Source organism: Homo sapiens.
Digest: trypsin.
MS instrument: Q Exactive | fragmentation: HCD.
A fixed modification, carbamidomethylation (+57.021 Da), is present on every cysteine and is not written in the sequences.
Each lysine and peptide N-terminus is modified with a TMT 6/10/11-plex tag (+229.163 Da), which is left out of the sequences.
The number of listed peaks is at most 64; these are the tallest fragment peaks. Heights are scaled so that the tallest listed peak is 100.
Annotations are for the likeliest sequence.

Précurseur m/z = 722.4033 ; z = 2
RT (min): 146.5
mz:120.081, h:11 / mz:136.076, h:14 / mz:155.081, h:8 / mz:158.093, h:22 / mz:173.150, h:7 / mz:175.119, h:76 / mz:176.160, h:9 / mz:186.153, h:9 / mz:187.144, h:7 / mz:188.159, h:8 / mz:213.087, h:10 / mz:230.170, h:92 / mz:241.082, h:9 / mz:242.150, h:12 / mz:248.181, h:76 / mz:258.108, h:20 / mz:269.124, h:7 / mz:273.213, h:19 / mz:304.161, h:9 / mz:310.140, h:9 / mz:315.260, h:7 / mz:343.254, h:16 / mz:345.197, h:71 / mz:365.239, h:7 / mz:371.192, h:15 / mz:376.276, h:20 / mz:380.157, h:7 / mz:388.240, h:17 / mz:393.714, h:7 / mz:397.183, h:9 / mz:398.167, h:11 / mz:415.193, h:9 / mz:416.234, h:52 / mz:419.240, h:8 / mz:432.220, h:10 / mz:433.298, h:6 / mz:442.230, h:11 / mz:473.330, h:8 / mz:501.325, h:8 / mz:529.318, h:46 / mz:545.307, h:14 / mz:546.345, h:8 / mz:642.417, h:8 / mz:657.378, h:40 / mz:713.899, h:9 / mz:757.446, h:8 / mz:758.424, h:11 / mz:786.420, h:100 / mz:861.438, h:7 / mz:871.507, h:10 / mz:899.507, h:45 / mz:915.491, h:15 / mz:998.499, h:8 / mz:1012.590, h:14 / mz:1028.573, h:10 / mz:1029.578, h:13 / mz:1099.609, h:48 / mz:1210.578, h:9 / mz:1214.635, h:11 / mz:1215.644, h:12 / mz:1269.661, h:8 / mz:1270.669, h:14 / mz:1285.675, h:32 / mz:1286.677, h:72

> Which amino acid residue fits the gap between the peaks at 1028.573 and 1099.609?
The two peaks differ by 71.036; this matches alanine (A), residue mass 71.037.

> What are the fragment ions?
y1 +R 175.119 | y2 +E 304.161 | y3 +Q 432.220 | y4 +I 545.307 | y7 +QEI 915.491 | y8 +L 1028.573 | y9 +A 1099.609 | b1 +D 345.197 | b2 +A 416.234 | b3 +L 529.318 | b4 +Q 657.378 | b5 +E 786.420 | b6 +I 899.507 | b7 +I 1012.590 | y1-NH3 158.093 | y3-NH3 415.193 | a2 388.240 | a3 501.325 | a5 758.424 | a6 871.507 | int LQ 242.150 | int QE 258.108 | int LQE 371.192 | int ALQE 442.230 | intact tag 230.170 | y8 iso1 1029.578

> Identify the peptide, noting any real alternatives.
DALQEIIQER
Confidence: very high, 99%
Close rivals: n/a

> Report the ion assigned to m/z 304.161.
The peak at m/z 304.161 is the ion y2, which here means the last 2 residues (ER), charge 1+.